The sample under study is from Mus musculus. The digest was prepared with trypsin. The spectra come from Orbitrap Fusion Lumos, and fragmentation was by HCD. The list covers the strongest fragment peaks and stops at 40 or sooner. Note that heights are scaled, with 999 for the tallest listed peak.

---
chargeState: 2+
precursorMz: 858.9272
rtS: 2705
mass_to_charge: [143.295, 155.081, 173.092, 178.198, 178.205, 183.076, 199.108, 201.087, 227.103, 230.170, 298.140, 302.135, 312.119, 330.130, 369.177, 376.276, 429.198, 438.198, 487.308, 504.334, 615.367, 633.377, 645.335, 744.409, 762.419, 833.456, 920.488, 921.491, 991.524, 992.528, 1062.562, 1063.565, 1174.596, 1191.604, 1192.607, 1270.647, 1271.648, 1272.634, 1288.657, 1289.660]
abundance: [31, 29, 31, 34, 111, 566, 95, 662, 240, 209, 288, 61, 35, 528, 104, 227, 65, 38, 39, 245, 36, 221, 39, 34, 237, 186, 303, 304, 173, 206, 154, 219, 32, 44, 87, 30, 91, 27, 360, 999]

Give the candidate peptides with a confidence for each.
- [+42.0106]-SAEVPEAASAEEQK[+229.1629] (prob. 99%)

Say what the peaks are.
201.087 b2 | 183.076 b2-H2O | 330.130 b3 | 1288.657 y10 | 921.491 y6 isotope | 920.488 y6 | 298.140 internal PEA | 504.334 y2 | 227.103 internal PE | 762.419 y4 | 376.276 y1 | 633.377 y3 | 230.170 whole tag | 992.528 y7 isotope | 833.456 y5 | 991.524 y7 | 1062.562 y8 | 369.177 internal PEAA | 199.108 internal PE-CO | 429.198 b4 | 302.135 a3 | 1191.604 y9 | 487.308 y2-NH3 | 615.367 y3-H2O | 312.119 b3-H2O | 744.409 y4-H2O | 173.092 a2 | 1270.647 y10-H2O

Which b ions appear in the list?
b2, b3 and b4.

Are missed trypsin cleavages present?
Missed sites: 0.

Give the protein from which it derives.
cAMP-regulated phosphoprotein 19 (Arpp19, P56212), residues 2 to 15.